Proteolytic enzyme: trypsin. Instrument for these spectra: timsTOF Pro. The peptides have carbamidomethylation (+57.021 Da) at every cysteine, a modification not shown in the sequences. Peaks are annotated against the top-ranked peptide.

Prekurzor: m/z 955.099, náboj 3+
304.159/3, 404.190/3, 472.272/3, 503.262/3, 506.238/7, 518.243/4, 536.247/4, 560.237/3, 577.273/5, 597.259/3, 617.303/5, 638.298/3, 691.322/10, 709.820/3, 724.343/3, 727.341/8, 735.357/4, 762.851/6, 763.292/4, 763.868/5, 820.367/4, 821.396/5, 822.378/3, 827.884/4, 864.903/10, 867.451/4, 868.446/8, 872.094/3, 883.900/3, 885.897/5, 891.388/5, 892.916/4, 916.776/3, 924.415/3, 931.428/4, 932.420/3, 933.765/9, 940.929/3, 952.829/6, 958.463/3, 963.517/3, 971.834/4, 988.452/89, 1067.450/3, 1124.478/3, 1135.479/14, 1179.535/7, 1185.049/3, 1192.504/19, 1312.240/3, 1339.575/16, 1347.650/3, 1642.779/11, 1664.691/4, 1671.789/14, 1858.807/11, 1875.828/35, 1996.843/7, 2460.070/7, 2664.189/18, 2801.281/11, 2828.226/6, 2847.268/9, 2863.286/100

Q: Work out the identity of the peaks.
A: y2+ = 304.159 | y4+ = 506.238 | y5+ = 577.273 | y6+ = 691.322 | y7+ = 820.367 | y8+ = 891.388 | y9+ = 988.452 | y10+ = 1135.479 | y11+ = 1192.504 | y12+ = 1339.575 | y18+ = 1996.843 | y19++ = 1067.450 | y22+ = 2460.070 | y24+ = 2664.189 | b4+ = 404.190 | b5+ = 518.243 | b6+ = 617.303 | b8+ = 867.451 | b13++ = 727.341 | b14++ = 762.851 | b15+ = 1671.789 | b16++ = 864.903 | b17+ = 1875.828 | b22++ = 1179.535 | b15-NH3++ = 827.884 | b17-NH3+ = 1858.807 | precursor-CH4SO+++ = 933.765 | precursor+ = 2863.286

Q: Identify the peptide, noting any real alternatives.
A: AQGFNVLHPMGWDAFGM[Oxidation]PAENAAMER [almost certain, 99%]

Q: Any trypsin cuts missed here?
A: No missed sites.

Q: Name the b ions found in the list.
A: b4, b5, b6, b8, b13, b14, b15, b16, b17 and b22.

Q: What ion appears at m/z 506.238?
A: At m/z 506.238: y4+, corresponding to the last 4 residues (AMER), charge 1+.

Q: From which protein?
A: Leucine--tRNA ligase (leuS, B8GW27), residues 68 to 93.